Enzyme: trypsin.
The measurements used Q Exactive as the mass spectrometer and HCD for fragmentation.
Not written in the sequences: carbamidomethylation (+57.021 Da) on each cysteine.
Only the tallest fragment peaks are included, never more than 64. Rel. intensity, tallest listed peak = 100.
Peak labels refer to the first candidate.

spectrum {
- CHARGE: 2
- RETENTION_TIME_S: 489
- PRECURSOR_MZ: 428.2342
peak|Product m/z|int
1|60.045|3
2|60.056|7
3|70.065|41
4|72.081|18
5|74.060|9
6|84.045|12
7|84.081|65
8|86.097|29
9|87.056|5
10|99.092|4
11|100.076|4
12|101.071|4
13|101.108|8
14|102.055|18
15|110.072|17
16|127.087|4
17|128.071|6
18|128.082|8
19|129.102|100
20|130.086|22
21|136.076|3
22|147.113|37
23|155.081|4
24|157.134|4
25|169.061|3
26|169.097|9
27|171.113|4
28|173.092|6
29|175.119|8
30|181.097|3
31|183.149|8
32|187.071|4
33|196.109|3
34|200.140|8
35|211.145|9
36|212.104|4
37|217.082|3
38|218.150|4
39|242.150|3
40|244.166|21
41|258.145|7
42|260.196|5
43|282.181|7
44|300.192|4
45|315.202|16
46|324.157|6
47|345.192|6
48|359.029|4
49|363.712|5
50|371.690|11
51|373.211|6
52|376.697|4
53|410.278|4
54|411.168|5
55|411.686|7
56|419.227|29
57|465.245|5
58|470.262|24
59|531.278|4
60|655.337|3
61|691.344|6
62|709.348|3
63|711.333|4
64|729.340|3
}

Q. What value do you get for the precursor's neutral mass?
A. Applying (m/z − 1.00728) × 2 yields 854.454 Da.

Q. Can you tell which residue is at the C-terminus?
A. Lysine, K.

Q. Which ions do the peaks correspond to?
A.
147.113  y1 +K
373.211  y3 +PE
470.262  y4 +P
363.712  y7++ +GAK
187.071  b2 +EG
709.348  b7
129.102  y1-H2O
130.086  y1-NH3
258.145  y2-H2O
169.061  b2-H2O
465.245  b5-H2O
691.344  b7-H2O
102.055  a1
419.227  parent-H2O++
324.157  int. PPE
70.065  imm. P
84.045  imm. E-H2O
84.081  imm. K-NH3
101.108  imm. K

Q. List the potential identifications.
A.
1. EGAKPPEK, 99%

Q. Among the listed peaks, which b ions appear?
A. b2 and b7.